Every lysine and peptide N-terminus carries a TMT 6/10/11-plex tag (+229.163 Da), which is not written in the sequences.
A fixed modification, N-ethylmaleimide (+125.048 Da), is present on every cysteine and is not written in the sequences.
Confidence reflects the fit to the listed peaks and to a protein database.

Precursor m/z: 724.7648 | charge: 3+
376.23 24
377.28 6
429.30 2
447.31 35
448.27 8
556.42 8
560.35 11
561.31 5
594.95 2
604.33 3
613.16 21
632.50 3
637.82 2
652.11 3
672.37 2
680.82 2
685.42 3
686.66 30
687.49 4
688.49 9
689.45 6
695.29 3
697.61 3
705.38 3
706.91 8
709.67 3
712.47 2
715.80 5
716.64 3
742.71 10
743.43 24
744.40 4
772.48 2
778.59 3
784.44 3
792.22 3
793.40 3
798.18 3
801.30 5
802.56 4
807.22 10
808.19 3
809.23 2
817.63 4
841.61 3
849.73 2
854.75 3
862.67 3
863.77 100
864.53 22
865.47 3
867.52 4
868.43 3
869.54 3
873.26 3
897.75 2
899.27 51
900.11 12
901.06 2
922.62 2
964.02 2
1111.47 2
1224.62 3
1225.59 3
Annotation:
ion	m/z
y1 +K	376.23
y2 +A	447.31
y3 +L	560.35
y4 +Q	688.49
b6	867.52
b8 +DE	1111.47
b9 +L	1224.62
b9 2+	613.16
b10 2+ +F	686.66
b11 2+ +L	742.71
b12 2+ +Q	807.22
b13 2+ +L	863.77
b14 2+ +A	899.27
y2-H2O	429.30
y5-NH3	784.44
y1 isotope	377.28
y2 isotope	448.27
y3 isotope	561.31
b6 isotope	868.43
b9 isotope	1225.59
Suggested sequence: DLPALQDELFLQLAK
Reliability: fairly confident, 90%
PTMs: only the fixed ones; Elemental formula: C95[13C]8H168N20[15N]2O28; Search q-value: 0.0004

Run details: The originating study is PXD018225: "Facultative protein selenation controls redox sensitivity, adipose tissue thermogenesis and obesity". In terms of species, the sample is from Mus musculus. enzyme=trypsin. For these measurements the instrument was LTQ Orbitrap Velos and fragmentation was done by CID. The fragment scans are low resolution (about ±0.5 m/z).